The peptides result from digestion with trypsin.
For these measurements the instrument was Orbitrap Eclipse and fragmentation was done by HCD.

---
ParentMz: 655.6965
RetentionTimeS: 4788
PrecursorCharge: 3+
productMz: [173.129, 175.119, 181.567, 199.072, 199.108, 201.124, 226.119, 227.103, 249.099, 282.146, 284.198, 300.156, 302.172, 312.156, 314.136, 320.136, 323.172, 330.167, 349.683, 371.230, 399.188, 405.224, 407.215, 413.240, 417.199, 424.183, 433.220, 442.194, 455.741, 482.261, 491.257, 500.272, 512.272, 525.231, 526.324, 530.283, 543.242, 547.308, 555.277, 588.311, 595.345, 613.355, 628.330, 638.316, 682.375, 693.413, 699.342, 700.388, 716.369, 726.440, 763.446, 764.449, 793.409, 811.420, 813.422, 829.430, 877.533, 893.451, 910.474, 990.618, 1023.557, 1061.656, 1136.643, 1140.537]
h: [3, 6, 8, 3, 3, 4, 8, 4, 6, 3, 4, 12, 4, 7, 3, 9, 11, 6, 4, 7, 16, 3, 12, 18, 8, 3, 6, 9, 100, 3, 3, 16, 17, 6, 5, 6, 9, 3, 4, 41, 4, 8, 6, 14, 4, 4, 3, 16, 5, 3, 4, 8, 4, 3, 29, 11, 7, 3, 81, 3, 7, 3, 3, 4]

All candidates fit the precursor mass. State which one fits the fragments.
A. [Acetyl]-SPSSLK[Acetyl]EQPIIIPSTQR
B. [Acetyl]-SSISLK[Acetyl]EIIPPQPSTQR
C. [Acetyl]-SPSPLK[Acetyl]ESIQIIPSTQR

Option B.

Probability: 99%
Matched peaks: 173.129 [int SI-CO], 175.119 [y1], 199.072 [b2-H2O], 201.124 [int SI], 226.119 [int PQ], 282.146 [int K[Acetyl]E-H2O], 284.198 [int LK[Acetyl]], 300.156 [int K[Acetyl]E], 302.172 [a3], 312.156 [b3-H2O], 323.172 [int PPQ], 330.167 [b3], 349.683 [y6-H2O++], 371.230 [int SLK[Acetyl]], 399.188 [b4-H2O], 407.215 [y7++], 413.240 [int LK[Acetyl]E], 417.199 [b4], 455.741 [y8++], 491.257 [y4], 500.272 [int SLK[Acetyl]E], 512.272 [b5-H2O], 526.324 [int LK[Acetyl]EI], 530.283 [b5], 588.311 [y5], 682.375 [b6-H2O], 699.342 [y6-NH3], 700.388 [b6], 716.369 [y6], 811.420 [b7-H2O], 813.422 [y7], 829.430 [b7], 893.451 [y8-NH3], 910.474 [y8], 1023.557 [y9], 1136.643 [y10]